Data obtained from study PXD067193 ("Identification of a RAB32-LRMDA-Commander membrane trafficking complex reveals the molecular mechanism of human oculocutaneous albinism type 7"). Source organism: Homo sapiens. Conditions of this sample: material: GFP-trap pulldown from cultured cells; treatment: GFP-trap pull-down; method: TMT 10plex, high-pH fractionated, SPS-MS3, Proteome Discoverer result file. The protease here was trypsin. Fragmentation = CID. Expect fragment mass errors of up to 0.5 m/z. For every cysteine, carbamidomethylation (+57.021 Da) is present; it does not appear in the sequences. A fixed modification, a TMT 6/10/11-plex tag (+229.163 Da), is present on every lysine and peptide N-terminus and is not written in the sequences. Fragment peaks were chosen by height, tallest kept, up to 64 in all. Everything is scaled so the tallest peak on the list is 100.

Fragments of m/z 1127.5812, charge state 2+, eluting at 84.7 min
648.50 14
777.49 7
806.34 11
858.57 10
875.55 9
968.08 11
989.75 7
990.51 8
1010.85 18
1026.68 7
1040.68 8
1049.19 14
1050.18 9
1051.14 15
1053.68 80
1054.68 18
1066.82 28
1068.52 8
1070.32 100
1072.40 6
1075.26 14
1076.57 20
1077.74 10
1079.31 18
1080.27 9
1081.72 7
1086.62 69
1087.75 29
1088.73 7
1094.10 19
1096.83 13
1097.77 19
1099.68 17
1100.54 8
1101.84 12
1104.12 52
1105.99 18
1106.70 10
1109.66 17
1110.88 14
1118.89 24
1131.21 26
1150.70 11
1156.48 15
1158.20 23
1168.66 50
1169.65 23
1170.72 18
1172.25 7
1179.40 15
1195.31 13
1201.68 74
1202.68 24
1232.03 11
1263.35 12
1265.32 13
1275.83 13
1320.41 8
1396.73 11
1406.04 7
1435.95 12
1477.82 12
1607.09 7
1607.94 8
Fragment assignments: 648.50 (y(4)), 777.49 (y(5) +E), 1053.68 (y(7) +FE), 1168.66 (y(8) +D), 1396.73 (y(10) +LD), 858.57 (b(5)), 1086.62 (b(7) +LD), 1201.68 (b(8) +D), 1477.82 (b(10) +FE), 1150.70 (y(8)-18), 1068.52 (b(7)-18), 1118.89 (prec-18^2), 1054.68 (y(7) 13C), 1087.75 (b(7) 13C), 1169.65 (y(8) 13C), 1202.68 (b(8) 13C)
Likeliest peptide: TRLEELDDFEEGSQK [very likely]
Explained intensity: 39%
Bond coverage: 5 of 14
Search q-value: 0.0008
From protein: VPS35 endosomal protein-sorting factor-like (VPS35L, Q7Z3J2)
Residues: 160-174
Neutral mass: 2253.148 Da
Stretches of unproven order: T1-E5, L6-D7, F9-E10, G12-K15